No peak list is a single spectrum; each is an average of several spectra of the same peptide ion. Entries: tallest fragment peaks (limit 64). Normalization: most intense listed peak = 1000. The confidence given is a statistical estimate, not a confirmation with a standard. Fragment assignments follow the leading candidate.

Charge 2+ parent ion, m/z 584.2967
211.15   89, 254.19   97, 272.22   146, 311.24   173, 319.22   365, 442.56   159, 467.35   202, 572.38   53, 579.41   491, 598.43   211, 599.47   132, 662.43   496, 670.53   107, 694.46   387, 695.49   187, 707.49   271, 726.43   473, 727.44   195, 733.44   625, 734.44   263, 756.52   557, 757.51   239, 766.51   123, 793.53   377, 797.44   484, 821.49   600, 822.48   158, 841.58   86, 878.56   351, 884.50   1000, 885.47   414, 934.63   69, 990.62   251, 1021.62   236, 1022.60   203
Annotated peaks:
- 319.22: y3
- 579.41: y5
- 726.43: y6
- 797.44: y7
- 884.50: y8
- 572.38: b6-NH3
- 727.44: y6 13C
- 885.47: y8 13C
Ranked matches: {"LGLSAM(+15.99)IM(+15.99)GSR": "high"}
PTMs: oxidation on M6 and oxidation on M8
Elemental formula: C47H86N14O16S2
Matched intensity: 34%
Bonds covered: 5 of 10

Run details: Sample source (organism): Zea mays. Fragmentation type: HCD. Low-resolution MS/MS; allow 0.5 m/z on fragment masses.